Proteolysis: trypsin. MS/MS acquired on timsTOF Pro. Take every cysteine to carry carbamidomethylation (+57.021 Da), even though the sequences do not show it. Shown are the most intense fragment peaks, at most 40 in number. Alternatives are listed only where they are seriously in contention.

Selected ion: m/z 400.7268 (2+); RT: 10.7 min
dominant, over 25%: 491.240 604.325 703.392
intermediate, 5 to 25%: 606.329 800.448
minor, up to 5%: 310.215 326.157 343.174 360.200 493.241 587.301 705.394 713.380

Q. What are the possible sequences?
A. PVLMQGR, almost certain, 99%

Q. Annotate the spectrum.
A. {"310.215": "b3", "343.174": "y3-NH3", "360.200": "y3", "491.240": "y4", "587.301": "y5-NH3", "604.325": "y5", "703.392": "y6", "800.448": "prec"}

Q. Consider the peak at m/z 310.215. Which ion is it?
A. That peak, m/z 310.215, is b3: the first 3 residues (PVL), charge 1+.

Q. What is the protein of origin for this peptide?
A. Clathrin heavy chain (L915_08423, W2GVQ7), residues 443 to 449; it is shared, with other genes numbering 1.

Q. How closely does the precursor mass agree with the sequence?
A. The error is +2.0 ppm, given a calculated m/z of 400.7260.